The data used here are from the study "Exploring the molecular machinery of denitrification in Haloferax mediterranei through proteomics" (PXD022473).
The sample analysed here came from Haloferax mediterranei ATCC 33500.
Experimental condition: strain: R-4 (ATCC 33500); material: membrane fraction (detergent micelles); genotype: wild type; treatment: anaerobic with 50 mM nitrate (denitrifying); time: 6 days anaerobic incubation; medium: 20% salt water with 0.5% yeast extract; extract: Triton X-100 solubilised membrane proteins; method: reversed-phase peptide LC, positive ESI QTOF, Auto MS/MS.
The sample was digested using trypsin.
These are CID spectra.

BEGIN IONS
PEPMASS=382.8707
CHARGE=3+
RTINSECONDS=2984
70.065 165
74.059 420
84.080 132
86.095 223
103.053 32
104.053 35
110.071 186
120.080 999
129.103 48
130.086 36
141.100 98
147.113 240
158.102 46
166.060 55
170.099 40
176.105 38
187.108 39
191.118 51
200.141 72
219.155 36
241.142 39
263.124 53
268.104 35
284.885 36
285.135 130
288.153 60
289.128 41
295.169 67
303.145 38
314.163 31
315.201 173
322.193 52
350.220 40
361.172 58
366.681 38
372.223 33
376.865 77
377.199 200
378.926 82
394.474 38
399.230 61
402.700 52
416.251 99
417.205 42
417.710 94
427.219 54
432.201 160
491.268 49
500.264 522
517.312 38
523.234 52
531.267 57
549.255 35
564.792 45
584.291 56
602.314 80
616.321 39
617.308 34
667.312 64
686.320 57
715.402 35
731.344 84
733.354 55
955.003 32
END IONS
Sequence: FFHLADTPAK
Confidence: very strong, 98%
Chemical formula: C55H79N13O14 | Error: +2.9 ppm | Explained intensity: 68% | Bonds covered: 7 of 9 | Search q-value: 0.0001 | Protein: Methyltransferase domain-containing protein (C439_06805, M0J3F6) | Location: 123-132 | Taxon: Haloferax mediterranei | Residues whose order the peaks leave open: F2-H3, P8-A9
Fragment matches:
  70.065 imm(P)
  74.059 y1²⁺
  84.080 imm(K-NH3)
  86.095 imm(L/I)
  110.071 imm(H)
  120.080 imm(F)
  129.103 y1-H2O
  130.086 y1-NH3
  147.113 y1
  285.135 int FH
  315.201 y3
  376.865 precursor-H2O³⁺
  377.199 precursor-NH3³⁺
  399.230 y4-NH3
  416.251 y4
  432.201 b3
  491.268 y9-H2O²⁺
  500.264 y9²⁺
  531.267 y5
  602.314 y6
  616.321 b5
  715.402 y7
  731.344 b6